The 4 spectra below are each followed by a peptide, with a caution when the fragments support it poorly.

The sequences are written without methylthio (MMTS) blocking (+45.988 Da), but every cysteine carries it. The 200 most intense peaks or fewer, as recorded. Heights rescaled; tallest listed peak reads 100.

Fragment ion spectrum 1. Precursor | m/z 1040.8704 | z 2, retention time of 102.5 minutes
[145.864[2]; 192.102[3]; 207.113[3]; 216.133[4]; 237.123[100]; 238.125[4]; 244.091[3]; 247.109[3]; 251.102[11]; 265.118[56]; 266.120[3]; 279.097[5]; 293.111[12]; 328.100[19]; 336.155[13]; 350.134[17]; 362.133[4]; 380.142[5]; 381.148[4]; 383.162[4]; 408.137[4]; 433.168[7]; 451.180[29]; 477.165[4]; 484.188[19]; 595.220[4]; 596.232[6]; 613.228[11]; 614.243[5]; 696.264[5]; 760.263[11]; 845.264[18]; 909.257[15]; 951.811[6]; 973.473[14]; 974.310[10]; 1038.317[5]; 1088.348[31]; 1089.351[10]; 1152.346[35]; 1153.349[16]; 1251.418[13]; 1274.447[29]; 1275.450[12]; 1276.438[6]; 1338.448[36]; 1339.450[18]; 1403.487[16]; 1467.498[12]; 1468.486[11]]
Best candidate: unidentified
Precursor neutral mass: 2079.726 Da

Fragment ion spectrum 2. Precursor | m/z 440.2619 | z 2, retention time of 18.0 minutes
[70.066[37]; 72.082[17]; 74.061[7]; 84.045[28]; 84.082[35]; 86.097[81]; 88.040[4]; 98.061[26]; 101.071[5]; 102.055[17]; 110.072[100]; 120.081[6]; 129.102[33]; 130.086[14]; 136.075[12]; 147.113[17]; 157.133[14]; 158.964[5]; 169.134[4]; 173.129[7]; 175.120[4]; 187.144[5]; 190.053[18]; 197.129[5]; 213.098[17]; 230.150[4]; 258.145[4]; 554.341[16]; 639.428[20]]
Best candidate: no peptide assigned
Precursor neutral mass: 878.509 Da

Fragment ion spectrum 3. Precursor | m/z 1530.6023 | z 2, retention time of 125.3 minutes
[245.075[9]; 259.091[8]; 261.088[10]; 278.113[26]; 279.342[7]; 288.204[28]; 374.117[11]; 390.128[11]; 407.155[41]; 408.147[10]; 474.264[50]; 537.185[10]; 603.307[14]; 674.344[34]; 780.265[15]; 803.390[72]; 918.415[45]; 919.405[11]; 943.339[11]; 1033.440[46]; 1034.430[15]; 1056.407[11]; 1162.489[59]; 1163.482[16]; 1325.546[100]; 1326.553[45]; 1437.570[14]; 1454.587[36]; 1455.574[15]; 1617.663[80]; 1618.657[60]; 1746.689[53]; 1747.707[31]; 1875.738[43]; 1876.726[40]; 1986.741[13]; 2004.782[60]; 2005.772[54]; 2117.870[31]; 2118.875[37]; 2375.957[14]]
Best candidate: YNEYDEELEEEYEYEDDEAEGEIR
Confidence: firm
Not ruled out: none
Precursor neutral mass: 3059.190 Da
Annotation: int DE (245.08) | int EE (259.09) | b2-NH3 (261.09) | b2 (278.11) | y2 (288.20) | int DEE (374.12) | b3-NH3 (390.13) | b3 (407.16) | y4 (474.26) | int EYDE (537.19) | y5 (603.31) | y6 (674.34) | y7 (803.39) | y8 (918.42) | b7 (943.34) | y9 (1033.44) | b8 (1056.41) | y10 (1162.49) | y11 (1325.55) | y11 M+1 (1326.55) | y12-NH3 (1437.57) | y12 (1454.59) | y13 (1617.66) | y13 M+1 (1618.66) | y14 (1746.69) | y15 (1875.74) | y15 M+1 (1876.73) | y16-H2O (1986.74) | y16 (2004.78) | y16 M+1 (2005.77) | y17 (2117.87) | y17 M+1 (2118.88) | y19 (2375.96)

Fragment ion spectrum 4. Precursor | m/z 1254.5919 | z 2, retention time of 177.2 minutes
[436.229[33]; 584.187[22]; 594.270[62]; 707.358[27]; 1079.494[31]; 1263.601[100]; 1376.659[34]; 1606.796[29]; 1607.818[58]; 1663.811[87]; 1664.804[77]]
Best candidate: WNTDNTLGTEIAIEDQICQGLK
Confidence: good
Not ruled out: none
Precursor neutral mass: 2507.169 Da
Annotation: y5 (594.27) | y6 (707.36) | y9 (1079.49) | y11 (1263.60) | y14 (1606.80) | y15 (1663.81) | y15 M+1 (1664.80)

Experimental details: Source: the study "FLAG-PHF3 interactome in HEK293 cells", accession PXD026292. The analysed material came from Homo sapiens. Sample conditions: strain: HEK293T; material: cells (anti-FLAG immunoprecipitate); time: 48 h after transfection; extract: glycine eluate, trypsin digest. Proteins were digested with trypsin. Data were collected with HCD fragmentation on Q Exactive.